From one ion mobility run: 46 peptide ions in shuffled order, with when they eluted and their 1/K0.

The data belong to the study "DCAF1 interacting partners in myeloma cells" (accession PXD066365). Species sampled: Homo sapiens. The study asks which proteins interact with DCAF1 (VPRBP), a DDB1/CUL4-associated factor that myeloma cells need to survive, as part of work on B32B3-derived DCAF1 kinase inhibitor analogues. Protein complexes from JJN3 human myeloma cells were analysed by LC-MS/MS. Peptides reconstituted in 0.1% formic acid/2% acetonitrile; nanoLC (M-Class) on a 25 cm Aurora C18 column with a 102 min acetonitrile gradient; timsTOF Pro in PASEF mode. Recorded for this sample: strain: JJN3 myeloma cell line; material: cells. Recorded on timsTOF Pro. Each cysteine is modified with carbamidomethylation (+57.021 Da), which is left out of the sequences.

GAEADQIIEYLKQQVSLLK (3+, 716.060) RT 110.6 min; 1/K0 = 0.941
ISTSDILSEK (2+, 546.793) RT 60.5 min; 1/K0 = 0.860
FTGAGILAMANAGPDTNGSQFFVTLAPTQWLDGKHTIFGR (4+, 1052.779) RT 112.6 min; 1/K0 = 1.130
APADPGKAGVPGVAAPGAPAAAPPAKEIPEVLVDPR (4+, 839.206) RT 86.5 min; 1/K0 = 1.065
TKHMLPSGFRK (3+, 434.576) RT 17.2 min; 1/K0 = 0.758
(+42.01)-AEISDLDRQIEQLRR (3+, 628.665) RT 91.3 min; 1/K0 = 0.845
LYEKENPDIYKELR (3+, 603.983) RT 56.4 min; 1/K0 = 0.845
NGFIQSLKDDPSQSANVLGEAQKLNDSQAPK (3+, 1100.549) RT 86.1 min; 1/K0 = 1.088
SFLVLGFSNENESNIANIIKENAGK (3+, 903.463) RT 103.6 min; 1/K0 = 1.088
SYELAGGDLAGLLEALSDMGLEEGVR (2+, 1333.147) RT 118.9 min; 1/K0 = 1.355
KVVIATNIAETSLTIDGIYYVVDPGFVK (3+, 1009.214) RT 109.9 min; 1/K0 = 1.216
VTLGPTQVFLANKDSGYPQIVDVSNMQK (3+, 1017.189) RT 96.4 min; 1/K0 = 1.099
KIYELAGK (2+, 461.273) RT 34.4 min; 1/K0 = 0.797
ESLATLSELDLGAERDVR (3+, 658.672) RT 86.7 min; 1/K0 = 0.909
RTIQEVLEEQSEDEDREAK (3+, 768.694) RT 61.8 min; 1/K0 = 0.966
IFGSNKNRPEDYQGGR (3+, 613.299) RT 36.8 min; 1/K0 = 0.833
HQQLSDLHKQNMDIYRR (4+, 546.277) RT 42.0 min; 1/K0 = 0.798
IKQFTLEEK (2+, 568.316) RT 43.0 min; 1/K0 = 0.896
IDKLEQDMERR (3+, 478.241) RT 37.2 min; 1/K0 = 0.751
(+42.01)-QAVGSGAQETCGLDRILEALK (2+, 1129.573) RT 117.7 min; 1/K0 = 1.401
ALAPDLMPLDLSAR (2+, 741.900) RT 96.7 min; 1/K0 = 0.994
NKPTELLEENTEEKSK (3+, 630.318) RT 40.2 min; 1/K0 = 0.896
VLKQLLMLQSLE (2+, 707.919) RT 98.7 min; 1/K0 = 0.996
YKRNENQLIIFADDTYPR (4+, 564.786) RT 75.2 min; 1/K0 = 0.820
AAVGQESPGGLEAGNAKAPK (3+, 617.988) RT 41.7 min; 1/K0 = 0.879
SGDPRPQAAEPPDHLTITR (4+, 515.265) RT 50.8 min; 1/K0 = 0.846
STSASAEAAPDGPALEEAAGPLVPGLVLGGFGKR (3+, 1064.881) RT 103.8 min; 1/K0 = 1.253
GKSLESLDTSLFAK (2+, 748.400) RT 74.8 min; 1/K0 = 0.993
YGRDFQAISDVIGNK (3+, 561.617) RT 75.6 min; 1/K0 = 0.823
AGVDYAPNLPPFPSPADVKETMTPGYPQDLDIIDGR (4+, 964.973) RT 107.1 min; 1/K0 = 0.969
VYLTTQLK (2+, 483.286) RT 52.5 min; 1/K0 = 0.829
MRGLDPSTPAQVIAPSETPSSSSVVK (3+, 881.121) RT 75.1 min; 1/K0 = 0.957
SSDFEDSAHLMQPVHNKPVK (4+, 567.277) RT 50.2 min; 1/K0 = 0.816
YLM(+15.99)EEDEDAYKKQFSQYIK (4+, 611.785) RT 77.0 min; 1/K0 = 0.876
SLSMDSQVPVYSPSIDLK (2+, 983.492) RT 91.3 min; 1/K0 = 1.125
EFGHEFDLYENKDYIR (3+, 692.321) RT 77.3 min; 1/K0 = 0.922
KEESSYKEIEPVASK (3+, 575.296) RT 37.2 min; 1/K0 = 0.842
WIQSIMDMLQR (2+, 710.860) RT 104.3 min; 1/K0 = 0.955
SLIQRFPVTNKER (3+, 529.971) RT 47.8 min; 1/K0 = 0.799
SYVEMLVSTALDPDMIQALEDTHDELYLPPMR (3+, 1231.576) RT 117.4 min; 1/K0 = 1.137
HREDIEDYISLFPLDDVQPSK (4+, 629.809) RT 101.2 min; 1/K0 = 0.898
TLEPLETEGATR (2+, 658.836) RT 52.5 min; 1/K0 = 0.911
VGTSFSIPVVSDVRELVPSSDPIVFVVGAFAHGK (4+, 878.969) RT 115.7 min; 1/K0 = 1.038
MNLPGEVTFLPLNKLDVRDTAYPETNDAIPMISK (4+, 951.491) RT 105.2 min; 1/K0 = 0.970
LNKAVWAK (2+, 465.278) RT 32.4 min; 1/K0 = 0.802
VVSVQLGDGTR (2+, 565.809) RT 48.8 min; 1/K0 = 0.871